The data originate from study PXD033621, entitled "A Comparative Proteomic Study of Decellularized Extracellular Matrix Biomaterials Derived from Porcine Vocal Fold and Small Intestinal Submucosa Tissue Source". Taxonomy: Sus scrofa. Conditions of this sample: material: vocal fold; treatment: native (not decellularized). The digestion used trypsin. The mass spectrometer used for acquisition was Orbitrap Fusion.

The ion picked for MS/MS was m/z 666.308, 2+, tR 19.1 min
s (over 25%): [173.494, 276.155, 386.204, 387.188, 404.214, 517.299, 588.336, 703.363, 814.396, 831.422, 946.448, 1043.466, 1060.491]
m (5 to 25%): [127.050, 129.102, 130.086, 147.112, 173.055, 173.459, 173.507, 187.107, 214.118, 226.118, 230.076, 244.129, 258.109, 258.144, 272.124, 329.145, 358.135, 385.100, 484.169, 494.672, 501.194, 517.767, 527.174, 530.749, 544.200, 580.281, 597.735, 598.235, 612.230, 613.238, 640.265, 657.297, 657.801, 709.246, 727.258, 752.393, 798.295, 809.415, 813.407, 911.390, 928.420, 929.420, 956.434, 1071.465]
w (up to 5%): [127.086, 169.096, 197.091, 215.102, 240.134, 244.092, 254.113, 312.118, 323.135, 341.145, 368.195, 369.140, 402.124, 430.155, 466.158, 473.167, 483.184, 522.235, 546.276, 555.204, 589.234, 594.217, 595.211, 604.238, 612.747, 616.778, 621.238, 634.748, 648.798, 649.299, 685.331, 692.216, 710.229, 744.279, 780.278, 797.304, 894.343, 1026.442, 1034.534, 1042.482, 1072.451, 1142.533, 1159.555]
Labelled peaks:
m/z 129.102: y1-18
m/z 130.086: y1-17
m/z 147.112: y1
m/z 173.055: b2
m/z 187.107: int(DV-28)
m/z 214.118: int(VN)
m/z 215.102: int(DV)
m/z 230.076: int(ND)
m/z 244.092: int(DQ)
m/z 244.129: a3
m/z 254.113: b3-18
m/z 258.109: int(QE)
m/z 258.144: y2-18
m/z 272.124: b3
m/z 276.155: y2
m/z 329.145: int(DVN)
m/z 358.135: int(NDQ)
m/z 369.140: b4-17
m/z 386.204: y3-18
m/z 387.188: y3-17
m/z 404.214: y3
m/z 430.155: int(DQDA)
m/z 483.184: b5-18
m/z 484.169: b5-17
m/z 501.194: b5
m/z 517.299: y4
m/z 522.235: y9-17^2
m/z 530.749: y9^2
m/z 580.281: y10^2
m/z 588.336: y5
m/z 612.230: b6-17
m/z 657.297: p-18^2
m/z 657.801: p-17^2
m/z 703.363: y6
m/z 727.258: b7-17
m/z 744.279: b7
m/z 797.304: b8-18
m/z 798.295: b8-17
m/z 813.407: y7-18
m/z 814.396: y7-17
m/z 831.422: y7
m/z 929.420: y8-17
m/z 946.448: y8
m/z 1042.482: y9-18
m/z 1043.466: y9-17
m/z 1060.491: y9
m/z 1142.533: y10-17
m/z 1159.555: y10
Sequence: GDVNDQDAIQEK
Reliability: high, 99%
Theoretical neutral mass: 1330.6001 Da
Precursor neutral mass: 1330.601 Da
Stretches of unproven order: G1-D2